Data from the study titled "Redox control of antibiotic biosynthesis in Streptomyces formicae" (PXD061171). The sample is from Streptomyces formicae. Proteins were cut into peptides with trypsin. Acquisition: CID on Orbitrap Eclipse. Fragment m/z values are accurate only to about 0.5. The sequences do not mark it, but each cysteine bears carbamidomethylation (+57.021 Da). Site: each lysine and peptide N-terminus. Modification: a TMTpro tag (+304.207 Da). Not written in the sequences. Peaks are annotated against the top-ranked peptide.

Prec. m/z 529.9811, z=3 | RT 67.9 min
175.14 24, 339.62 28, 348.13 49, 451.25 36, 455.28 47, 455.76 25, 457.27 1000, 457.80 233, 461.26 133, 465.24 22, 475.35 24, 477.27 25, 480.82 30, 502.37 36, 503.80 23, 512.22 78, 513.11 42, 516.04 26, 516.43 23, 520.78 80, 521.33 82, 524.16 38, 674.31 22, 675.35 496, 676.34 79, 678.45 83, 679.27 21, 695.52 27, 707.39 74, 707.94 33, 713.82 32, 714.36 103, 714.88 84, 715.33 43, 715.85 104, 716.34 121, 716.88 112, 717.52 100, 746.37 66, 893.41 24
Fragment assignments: y1 +R at 175.14 | y6 at 695.52 | y8^2 +AF at 457.27 | b4 at 675.35 | b5 +A at 746.37 | b6 +F at 893.41 | b11^2 at 707.39 | y6-17 at 678.45 | a2 at 461.26 | b4 isotope at 676.34 | y6-17 isotope at 679.27
First choice: ALADAFPGRPLR
How sure: 0.90
Formula: C66[13C]7H119N19[15N]2O18
Monoisotopic mass: 1586.9218 Da
Species: Streptomyces formicae
Residues whose order the peaks leave open: A1-D4, P7-L11